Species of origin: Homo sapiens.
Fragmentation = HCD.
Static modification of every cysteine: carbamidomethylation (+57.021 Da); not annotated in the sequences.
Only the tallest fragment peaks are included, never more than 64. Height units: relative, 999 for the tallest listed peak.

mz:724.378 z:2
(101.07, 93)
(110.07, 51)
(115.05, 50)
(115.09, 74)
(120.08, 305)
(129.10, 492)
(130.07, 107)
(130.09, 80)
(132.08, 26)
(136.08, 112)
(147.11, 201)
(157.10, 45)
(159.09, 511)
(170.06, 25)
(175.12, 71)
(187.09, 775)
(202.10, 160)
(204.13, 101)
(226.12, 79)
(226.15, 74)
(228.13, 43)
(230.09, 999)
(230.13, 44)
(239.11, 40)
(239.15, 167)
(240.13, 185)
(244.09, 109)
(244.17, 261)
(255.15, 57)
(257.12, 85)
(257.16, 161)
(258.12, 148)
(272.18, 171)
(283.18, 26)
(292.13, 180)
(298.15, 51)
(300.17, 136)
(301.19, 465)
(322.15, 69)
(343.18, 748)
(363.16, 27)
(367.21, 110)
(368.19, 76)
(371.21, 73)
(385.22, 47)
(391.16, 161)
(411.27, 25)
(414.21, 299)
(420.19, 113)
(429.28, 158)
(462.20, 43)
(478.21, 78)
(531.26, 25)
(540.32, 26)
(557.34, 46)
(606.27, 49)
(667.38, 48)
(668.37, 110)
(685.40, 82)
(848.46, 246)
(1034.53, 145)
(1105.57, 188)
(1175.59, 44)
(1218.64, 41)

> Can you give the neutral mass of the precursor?
(m/z − 1.00728) × 2 = 1446.741 Da.

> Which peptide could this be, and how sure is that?
[+43.0058]-WLAWYQQKPGK (99%)

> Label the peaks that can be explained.
| m/z | ion |
|---|---|
| 101.07 | Imm-Q |
| 129.10 | y1-H2O |
| 130.09 | y1-NH3 |
| 136.08 | Imm-Y |
| 147.11 | y1 |
| 159.09 | Imm-W |
| 202.10 | a1 |
| 204.13 | y2 |
| 226.15 | internal-KP |
| 230.09 | b1 |
| 230.13 | internal-AW-CO |
| 257.12 | internal-QQ |
| 257.16 | internal-QK |
| 258.12 | internal-AW |
| 283.18 | y3-H2O |
| 292.13 | internal-YQ |
| 301.19 | y3 |
| 343.18 | b2 |
| 371.21 | internal-LAW |
| 385.22 | internal-QQK |
| 411.27 | y4-H2O |
| 414.21 | b3 |
| 420.19 | internal-YQQ |
| 429.28 | y4 |
| 478.21 | internal-WYQ |
| 540.32 | y5-NH3 |
| 557.34 | y5 |
| 606.27 | internal-WYQQ |
| 668.37 | y6-NH3 |
| 685.40 | y6 |
| 848.46 | y7 |
| 1034.53 | y8 |
| 1105.57 | y9 |

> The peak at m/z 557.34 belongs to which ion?
m/z 557.34 is assigned as y5, that is, the last 5 residues (QKPGK), charge 1+.

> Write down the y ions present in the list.
y1, y2, y3, y4, y5, y6, y7, y8 and y9.

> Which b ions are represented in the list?
b1, b2 and b3.

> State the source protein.
Immunoglobulin kappa light chain (P0DOX7), residues 32 to 42 (shared; other genes: 3).